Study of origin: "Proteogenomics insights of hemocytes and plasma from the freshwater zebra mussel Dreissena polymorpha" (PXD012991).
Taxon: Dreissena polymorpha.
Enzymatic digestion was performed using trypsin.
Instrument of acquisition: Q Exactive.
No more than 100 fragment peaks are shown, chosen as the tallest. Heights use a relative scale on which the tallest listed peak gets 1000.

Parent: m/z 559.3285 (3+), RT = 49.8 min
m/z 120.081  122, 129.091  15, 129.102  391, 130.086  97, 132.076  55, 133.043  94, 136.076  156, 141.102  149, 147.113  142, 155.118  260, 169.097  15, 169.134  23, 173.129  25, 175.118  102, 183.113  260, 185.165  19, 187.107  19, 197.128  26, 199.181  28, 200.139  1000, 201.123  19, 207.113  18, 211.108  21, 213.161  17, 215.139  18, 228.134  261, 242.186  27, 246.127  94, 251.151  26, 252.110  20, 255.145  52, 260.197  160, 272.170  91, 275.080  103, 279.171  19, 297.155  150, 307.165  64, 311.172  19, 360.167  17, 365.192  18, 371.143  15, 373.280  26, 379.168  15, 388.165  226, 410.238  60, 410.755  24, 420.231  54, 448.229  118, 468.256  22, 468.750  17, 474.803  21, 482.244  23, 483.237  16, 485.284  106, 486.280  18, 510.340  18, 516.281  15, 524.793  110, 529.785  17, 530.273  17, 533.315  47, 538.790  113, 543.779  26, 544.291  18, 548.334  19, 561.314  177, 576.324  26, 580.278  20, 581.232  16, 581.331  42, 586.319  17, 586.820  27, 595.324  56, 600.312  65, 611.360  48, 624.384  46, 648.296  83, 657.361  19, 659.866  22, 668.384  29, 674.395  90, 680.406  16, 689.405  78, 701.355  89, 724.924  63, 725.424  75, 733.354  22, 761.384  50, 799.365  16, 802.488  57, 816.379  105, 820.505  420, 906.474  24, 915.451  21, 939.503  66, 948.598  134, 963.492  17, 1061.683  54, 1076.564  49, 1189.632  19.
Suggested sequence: NILNC[Carbamidomethyl]IKPVNHIIK
Estimated confidence: 99%
Calculated mass: 1674.9603 Da | Explained intensity: 51% | Bond coverage: 11 of 13 | Source protein: glutamate dehydrogenase [NAD(P)(+)] (DPMN_024306, A0A9D4LPJ0) | Location: 89-102 | Residues whose order the peaks leave open: N1-I2, P8-V9
Peak annotations:
y1-H2O: 129.10
y1-NH3: 130.09
Imm-C(cam): 133.04
y1: 147.11
a2: 200.14
b2-NH3: 211.11
b2: 228.13
y2-H2O: 242.19
y2: 260.20
int(PVN): 311.17
int(NHI): 365.19
y3: 373.28
int(LNC[Carbamidomethyl]): 388.17
y7++: 410.76
int(PVNH): 448.23
b8-H2O++: 468.26
b8-NH3++: 468.75
y8++: 474.80
y4: 510.34
int(PVNHI): 561.31
y10++: 611.36
y5: 624.38
y11-NH3++: 659.87
y11++: 668.38
int(PVNHII): 674.40
y12++: 724.92
y12++ isotope: 725.42
y7: 820.51
y8: 948.60
y9: 1061.68